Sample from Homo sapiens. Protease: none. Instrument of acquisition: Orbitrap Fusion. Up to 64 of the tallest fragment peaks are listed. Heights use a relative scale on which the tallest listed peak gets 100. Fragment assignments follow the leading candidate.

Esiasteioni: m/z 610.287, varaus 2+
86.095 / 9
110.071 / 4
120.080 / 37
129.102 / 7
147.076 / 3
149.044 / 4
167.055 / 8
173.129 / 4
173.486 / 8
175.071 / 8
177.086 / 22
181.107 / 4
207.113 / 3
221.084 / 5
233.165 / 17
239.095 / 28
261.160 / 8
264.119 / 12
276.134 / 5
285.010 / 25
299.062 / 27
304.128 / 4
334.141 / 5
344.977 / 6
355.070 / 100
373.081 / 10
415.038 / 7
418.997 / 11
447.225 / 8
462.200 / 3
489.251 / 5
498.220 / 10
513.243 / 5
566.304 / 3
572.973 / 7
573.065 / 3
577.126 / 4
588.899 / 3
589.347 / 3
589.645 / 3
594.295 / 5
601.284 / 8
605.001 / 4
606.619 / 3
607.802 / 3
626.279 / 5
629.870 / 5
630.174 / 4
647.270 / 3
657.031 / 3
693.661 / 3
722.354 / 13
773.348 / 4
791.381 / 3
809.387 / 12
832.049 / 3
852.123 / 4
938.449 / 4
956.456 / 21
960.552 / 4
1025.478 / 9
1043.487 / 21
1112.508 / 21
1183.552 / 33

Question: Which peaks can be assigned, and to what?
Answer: 177.086: y2+; 264.119: y3+; 498.220: y5+; 626.279: y6+; 773.348: y7+; 261.160: b2+; 447.225: b4+; 594.295: b5+; 722.354: b6+; 809.387: b7+; 956.456: b8+; 1043.487: b9+; 791.381: b7-H2O+; 938.449: b8-H2O+; 1025.478: b9-H2O+; 1112.508: b10-H2O+; 233.165: a2+; 601.284: prec-H2O++; 334.141: int GEF; 462.200: int GEFQ; 86.095: immonium L/I; 120.080: immonium F

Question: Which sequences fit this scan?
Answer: FIGEFQSFSSA
Conf.: confident

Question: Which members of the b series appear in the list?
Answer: b2, b4, b5, b6, b7, b8 and b9.